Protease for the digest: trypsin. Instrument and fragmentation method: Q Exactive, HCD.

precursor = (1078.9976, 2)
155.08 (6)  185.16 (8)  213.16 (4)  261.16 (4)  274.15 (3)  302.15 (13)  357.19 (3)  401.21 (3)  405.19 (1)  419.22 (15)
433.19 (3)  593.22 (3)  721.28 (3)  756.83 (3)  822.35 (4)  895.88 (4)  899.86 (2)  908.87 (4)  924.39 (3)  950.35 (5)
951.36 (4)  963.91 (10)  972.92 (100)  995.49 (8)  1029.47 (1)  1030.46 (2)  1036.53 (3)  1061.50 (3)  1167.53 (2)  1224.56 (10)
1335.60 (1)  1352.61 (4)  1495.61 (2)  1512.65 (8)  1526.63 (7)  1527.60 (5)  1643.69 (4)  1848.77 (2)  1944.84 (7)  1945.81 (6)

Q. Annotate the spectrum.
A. 155.08 PG internal; 185.16 a2+; 213.16 b2+; 261.16 y3+; 302.15 PGF internal; 401.21 y5-H2O+; 419.22 y5+; 433.19 PGFM internal; 593.22 PGFMC[+57.0215] internal; 721.28 PGFMC[+57.0215]Q internal; 756.83 y15++; 822.35 y16++; 895.88 y17++; 924.39 y18++; 963.91 y19-H2O++; 972.92 y19++; 995.49 y10+; 1029.47 y20++; 1030.46 b10-NH3+; 1167.53 y12+; 1224.56 y13+; 1335.60 y14-NH3+; 1352.61 y14+; 1495.61 y15-NH3+; 1512.65 y15+; 1643.69 y16+; 1944.84 y19+

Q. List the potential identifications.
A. VIPGFMC[+57.0215]QGGDFTRGDGTGGK
Confidence: very strong, 99%
Lower-ranked matches: n/a

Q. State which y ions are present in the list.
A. y3, y5, y10, y12, y13, y14, y15, y16, y17, y18, y19 and y20.

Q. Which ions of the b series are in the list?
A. b2.

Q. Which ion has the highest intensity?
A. The signal at m/z 972.92 is annotated y19++: the last 19 residues (PGFMCQGGDFTRGDGTGGK), charge 2+.

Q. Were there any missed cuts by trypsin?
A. The peptide has 1, after R14.